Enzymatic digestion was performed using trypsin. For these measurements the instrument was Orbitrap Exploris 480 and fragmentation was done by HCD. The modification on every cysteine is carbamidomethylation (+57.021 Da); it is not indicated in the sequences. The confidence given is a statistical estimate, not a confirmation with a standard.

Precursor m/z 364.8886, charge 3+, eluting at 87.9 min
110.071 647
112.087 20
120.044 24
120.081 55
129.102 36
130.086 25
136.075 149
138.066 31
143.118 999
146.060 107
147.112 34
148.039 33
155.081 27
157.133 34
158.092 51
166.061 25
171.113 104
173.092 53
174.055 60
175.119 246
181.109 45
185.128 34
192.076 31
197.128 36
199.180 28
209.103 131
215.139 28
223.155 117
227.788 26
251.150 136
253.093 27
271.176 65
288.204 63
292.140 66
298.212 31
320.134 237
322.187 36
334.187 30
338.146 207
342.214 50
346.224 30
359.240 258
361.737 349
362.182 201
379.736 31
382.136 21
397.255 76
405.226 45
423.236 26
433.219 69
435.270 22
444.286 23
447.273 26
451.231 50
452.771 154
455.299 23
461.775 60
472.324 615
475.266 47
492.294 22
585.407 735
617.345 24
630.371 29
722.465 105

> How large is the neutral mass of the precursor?
The m/z less the proton mass (1.00728), all multiplied by 3, is 1091.644 Da.

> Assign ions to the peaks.
175.119 y1 +R; 288.204 y2 +L; 359.240 y3 +A; 472.324 y4 +I; 585.407 y5 +L; 722.465 y6 +H; 361.737 y6++; 397.255 y7++ +A; 461.775 y8++ +E; 171.113 b2 +GL; 158.092 y1-NH3; 271.176 y2-NH3; 342.214 y3-NH3; 455.299 y4-NH3; 452.771 y8-H2O++; 143.118 a2; 157.133 internal-IA-CO; 181.109 internal-AH-CO; 185.128 internal-IA; 209.103 internal-AH; 223.155 internal-HL-CO; 251.150 internal-HL; 298.212 internal-LIA; 320.134 internal-EAH-H2O; 322.187 internal-AHL; 338.146 internal-EAH; 435.270 internal-AHLI; 451.231 internal-LEAH; 110.071 imm. H; 112.087 imm. R-NH3

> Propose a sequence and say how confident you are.
GLEAHLIALR
Confidence: near certain

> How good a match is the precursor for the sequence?
Expected m/z 364.8890; deviation -1.1 ppm.

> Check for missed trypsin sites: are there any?
None present.

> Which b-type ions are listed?
b2.

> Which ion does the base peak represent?
The signal at m/z 143.118 corresponds to a2, namely the first 2 residues (GL), charge 1+, minus CO.